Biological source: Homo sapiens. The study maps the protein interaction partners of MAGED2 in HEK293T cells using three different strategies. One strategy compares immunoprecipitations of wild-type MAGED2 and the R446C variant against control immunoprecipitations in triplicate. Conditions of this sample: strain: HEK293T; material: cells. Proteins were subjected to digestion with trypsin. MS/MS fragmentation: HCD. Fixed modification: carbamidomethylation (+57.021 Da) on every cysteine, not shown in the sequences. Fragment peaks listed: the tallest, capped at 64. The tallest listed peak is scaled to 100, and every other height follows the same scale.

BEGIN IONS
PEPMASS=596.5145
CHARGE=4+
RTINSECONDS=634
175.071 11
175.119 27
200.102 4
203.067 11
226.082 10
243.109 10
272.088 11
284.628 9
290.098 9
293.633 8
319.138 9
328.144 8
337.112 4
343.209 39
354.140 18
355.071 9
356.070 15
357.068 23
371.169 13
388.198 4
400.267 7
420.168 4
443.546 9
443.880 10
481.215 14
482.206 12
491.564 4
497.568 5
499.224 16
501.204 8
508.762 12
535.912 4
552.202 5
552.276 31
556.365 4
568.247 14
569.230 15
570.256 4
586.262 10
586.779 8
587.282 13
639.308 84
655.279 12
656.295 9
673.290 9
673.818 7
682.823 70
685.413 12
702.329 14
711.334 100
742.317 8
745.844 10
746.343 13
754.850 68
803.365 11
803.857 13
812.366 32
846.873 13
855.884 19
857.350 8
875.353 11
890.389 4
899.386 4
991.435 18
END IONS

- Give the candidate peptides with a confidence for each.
  QNQQSSSDSGSSSSSEDERPKR [99%]

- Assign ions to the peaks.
  175.119	y1
400.267	y3
556.365	y4
685.413	y5
343.209	y5²⁺
508.762	y8²⁺
552.276	y9²⁺
639.308	y11²⁺
682.823	y12²⁺
711.334	y13²⁺
754.850	y14²⁺
812.366	y15²⁺
855.884	y16²⁺
899.386	y17²⁺
243.109	b2
371.169	b3
499.224	b4
586.262	b5
673.290	b6
875.353	b8
586.779	y10-H2O²⁺
587.282	y10-NH3²⁺
673.818	y12-H2O²⁺
702.329	y13-H2O²⁺
745.844	y14-H2O²⁺
746.343	y14-NH3²⁺
803.365	y15-H2O²⁺
803.857	y15-NH3²⁺
846.873	y16-H2O²⁺
890.389	y17-H2O²⁺
226.082	b2-NH3
354.140	b3-NH3
481.215	b4-H2O
482.206	b4-NH3
568.247	b5-H2O
569.230	b5-NH3
655.279	b6-H2O
742.317	b7-H2O
857.350	b8-H2O
175.071	int SS
203.067	int SD
272.088	int SSD-H2O
290.098	int SSD

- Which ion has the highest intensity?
  m/z 711.334 is identified as y13²⁺, representing the last 13 residues (GSSSSSEDERPKR), charge 2+.

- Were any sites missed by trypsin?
  Missed after K21; count 1.

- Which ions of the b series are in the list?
  b2, b3, b4, b5, b6 and b8.